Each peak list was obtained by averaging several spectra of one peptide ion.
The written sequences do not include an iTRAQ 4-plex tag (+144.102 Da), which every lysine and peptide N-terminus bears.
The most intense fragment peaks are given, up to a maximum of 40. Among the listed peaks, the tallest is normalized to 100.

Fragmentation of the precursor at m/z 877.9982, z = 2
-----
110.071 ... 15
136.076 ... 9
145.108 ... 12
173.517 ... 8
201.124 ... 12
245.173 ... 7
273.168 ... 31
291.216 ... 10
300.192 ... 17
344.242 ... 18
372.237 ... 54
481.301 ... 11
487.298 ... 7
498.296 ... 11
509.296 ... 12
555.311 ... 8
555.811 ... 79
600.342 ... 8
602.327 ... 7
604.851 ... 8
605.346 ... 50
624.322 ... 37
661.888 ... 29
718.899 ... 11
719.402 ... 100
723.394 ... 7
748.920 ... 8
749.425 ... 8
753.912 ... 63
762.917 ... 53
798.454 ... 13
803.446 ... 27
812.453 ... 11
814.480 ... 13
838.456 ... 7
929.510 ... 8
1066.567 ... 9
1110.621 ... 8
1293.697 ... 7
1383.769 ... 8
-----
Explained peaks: H immonium = 110.07; intact tag = 145.11; a2 = 245.17; b2 = 273.17; y3-H2O = 300.19; a3 = 344.24; b3 = 372.24; a4 = 481.30; int DVK = 487.30; b7^2+ = 498.30; b4 = 509.30; b8^2+ = 555.81; int DVKD = 602.33; b9^2+ = 605.35; b5 = 624.32; b10^2+ = 661.89; b11^2+ = 719.40; b6 = 723.39; b12-H2O^2+ = 753.91; b12^2+ = 762.92; b13-H2O^2+ = 803.45; b13^2+ = 812.45; b8 = 1110.62; y11 = 1383.77
Assignment: GAVHDVKDVLDSVL
Posterior probability: 99%
Matched intensity: 82%

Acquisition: Taxon: Plasmodium falciparum. Spectra were acquired by HCD fragmentation.